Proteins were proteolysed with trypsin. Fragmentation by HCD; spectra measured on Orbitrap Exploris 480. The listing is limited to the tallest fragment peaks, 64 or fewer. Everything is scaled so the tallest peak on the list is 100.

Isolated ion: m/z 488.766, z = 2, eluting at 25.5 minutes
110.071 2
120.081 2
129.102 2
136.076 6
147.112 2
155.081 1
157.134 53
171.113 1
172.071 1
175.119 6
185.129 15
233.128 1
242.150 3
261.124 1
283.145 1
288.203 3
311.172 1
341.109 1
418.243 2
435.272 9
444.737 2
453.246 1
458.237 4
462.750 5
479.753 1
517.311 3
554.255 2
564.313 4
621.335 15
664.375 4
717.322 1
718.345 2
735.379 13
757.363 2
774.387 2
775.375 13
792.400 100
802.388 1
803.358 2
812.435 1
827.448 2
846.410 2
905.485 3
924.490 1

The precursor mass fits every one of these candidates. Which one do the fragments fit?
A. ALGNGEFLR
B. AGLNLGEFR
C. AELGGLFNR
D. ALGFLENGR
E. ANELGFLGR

ALGNGEFLR (A). Matches among the b and y ions: 12 for A, 7 for B, 3 for C, 7 for D and 3 for E.

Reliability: 0.99
Peak assignments: 175.119: y1; 288.203: y2; 435.272: y3; 564.313: y4; 621.335: y5; 311.172: y5^2+; 735.379: y6; 792.400: y7; 905.485: y8; 453.246: y8^2+; 185.129: b2; 242.150: b3; 418.243: y3-17; 718.345: y6-17; 774.387: y7-18; 775.375: y7-17; 444.737: y8-17^2+; 157.134: a2; 171.113: LG internal; 172.071: GN internal; 120.081: imm(F)